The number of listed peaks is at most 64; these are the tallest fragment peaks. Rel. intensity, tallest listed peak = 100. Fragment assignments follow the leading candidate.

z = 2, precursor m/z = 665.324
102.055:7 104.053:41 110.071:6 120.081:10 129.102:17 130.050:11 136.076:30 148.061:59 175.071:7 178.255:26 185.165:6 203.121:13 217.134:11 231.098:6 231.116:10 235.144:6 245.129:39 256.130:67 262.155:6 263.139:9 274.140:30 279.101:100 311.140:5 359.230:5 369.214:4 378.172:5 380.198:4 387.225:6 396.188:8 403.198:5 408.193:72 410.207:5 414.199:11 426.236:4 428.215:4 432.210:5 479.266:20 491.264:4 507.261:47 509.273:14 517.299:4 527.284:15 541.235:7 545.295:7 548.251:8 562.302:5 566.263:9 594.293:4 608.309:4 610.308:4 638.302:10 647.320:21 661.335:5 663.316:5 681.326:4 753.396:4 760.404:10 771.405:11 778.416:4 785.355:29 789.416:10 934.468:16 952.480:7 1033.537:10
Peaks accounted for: imm(E) = 102.055, imm(M) = 104.053, imm(F) = 120.081, y1-H2O = 130.050, imm(Y) = 136.076, y1 = 148.061, b2 = 175.071, int VM-CO = 203.121, int PF-CO = 217.134, int VM = 231.116, int YV-CO = 235.144, int PF = 245.129, b3-H2O = 256.130, int YV = 263.139, b3 = 274.140, y2 = 279.101, int FY = 311.140, a4 = 359.230, b4-H2O = 369.214, y3 = 378.172, b4 = 387.225, int GTPF = 403.198, int PFY = 408.193, int FYV = 410.207, b5-H2O = 426.236, int PFYV = 507.261, a6 = 517.299, b6-H2O = 527.284, y4 = 541.235, b6 = 545.295, int PFYVM = 638.302, b8-H2O = 771.405, y6 = 785.355, b8 = 789.416, b9-H2O = 934.468, b9 = 952.480, b10-H2O = 1033.537
Leading candidate: SSVIGTPFYVME (99%)
Mods: none
Chemical formula: C61H92N12O19S
Matched intensity: 77%
Backbone bonds with an ion: 8 of 11
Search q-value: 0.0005
From protein: Acyl-CoA dehydrogenase family member 10 (ACAD10, Q6JQN1)
Position in protein: 353-364
Taxon: Homo sapiens
Precursor neutral mass: 1328.633 Da
Termini: one end was not made by the enzyme

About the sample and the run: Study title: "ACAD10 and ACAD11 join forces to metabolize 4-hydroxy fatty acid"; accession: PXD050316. The sample comes from Homo sapiens. The sample: material: cell lysate affinity pull-down; extract: anti-HA pull-down. The digesting enzyme was Glu-C. Acquisition: HCD on Orbitrap Fusion Lumos.